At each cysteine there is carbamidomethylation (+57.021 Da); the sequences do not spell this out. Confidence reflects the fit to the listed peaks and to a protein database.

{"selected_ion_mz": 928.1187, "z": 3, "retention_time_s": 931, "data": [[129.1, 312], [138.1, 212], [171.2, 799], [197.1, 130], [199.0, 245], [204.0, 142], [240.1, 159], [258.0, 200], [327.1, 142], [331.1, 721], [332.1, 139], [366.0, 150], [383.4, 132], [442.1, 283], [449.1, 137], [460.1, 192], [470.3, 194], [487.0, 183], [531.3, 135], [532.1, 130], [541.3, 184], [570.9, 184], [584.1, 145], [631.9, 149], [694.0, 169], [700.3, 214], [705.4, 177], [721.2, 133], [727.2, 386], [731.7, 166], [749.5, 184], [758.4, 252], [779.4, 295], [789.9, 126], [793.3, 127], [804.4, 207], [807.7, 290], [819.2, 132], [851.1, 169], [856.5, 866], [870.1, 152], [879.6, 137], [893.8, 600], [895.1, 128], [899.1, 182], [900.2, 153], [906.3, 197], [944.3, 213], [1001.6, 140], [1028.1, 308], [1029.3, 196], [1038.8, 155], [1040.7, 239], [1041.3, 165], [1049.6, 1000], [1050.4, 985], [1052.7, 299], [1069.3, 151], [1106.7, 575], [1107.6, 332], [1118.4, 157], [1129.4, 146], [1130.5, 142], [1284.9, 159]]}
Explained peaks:
  129.1 y1-18
  171.2 a2
  199.0 b2
  327.1 b3
  331.1 y3
  442.1 y4-18
  460.1 y4
  531.3 y5
  694.0 y13(2+)
  727.2 y7
  807.7 y15(2+)
  893.8 y17(2+)
  944.3 y18(2+)
  1028.1 y10 or b19(2+)
  1049.6 y20(2+)
  1106.7 y21(2+)
  1129.4 y11
Assignment: VVQEDNPNTGDVQEKTETAPVAEPSK [confident]
PTMs: none; Calculated monoisotopic mass: 2781.3305 Da; Mass error: +1.4 ppm; Bonds covered: 13 of 25; Measured neutral mass: 2781.334 Da; Stretches of unproven order: E4-D5, P7-N8, G10-D11, V12-Q13, E14-K15, T16-A19, P20-V21, P24-K26

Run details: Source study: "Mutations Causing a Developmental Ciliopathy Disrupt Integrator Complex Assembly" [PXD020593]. Species in the dataset: Drosophila melanogaster and Homo sapiens. Sample details: strain: S2. The proteins had been digested by trypsin. Instrument: Orbitrap Fusion. Fragment masses are of low resolution, good to about 0.5 m/z.